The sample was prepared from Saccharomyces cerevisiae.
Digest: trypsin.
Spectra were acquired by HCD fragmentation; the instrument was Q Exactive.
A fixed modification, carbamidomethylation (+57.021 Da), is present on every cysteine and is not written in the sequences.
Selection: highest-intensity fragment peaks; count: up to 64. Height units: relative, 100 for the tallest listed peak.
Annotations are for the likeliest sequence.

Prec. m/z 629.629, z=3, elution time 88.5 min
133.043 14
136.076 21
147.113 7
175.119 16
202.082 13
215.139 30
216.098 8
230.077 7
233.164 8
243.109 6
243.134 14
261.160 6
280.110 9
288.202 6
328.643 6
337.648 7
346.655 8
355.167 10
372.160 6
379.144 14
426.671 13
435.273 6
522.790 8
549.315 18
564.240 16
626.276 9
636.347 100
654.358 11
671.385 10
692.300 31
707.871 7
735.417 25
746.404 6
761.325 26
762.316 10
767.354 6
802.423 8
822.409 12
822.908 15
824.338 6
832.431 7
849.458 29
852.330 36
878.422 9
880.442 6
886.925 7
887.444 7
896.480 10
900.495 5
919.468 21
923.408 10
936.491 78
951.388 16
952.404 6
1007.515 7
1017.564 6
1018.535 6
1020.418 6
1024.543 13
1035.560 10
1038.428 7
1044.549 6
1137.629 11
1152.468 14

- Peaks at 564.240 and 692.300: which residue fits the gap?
  Observed 128.060, residue mass 128.059, matched to glutamine (Q).

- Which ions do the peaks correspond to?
  175.119 is y1 +R; 288.202 is y2 +L; 435.273 is y3 +F; 549.315 is y4 +N; 636.347 is y5 +S; 735.417 is y6 +V; 849.458 is y7 +N; 936.491 is y8 +S; 1035.560 is y9 +V; 564.240 is b4; 692.300 is b5 +Q; 346.655 is b5++; 852.330 is b6 +C; 426.671 is b6++; 1038.428 is b8 +VS; 1152.468 is b9 +N; 626.276 is b10++ +V; 832.431 is y7-NH3; 919.468 is y8-NH3; 1018.535 is y9-NH3; 337.648 is b5-H2O++; 1020.418 is b8-H2O; 824.338 is a6; 202.082 is internal-SN; 233.164 is internal-FL-CO; 261.160 is internal-FL; 133.043 is immonium C(cam); 136.076 is immonium Y

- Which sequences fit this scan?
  {"ERYDQCVSNVSNFLR": "90%"}
Probable second peptide in the scan: IENDNYIQEIHELQK, charge 3, m/z 629.32; its peaks: 147.113 is y1; 243.134 is b2; 654.358 is y5; 896.480 is y7; 1024.543 is y8; 1137.629 is y9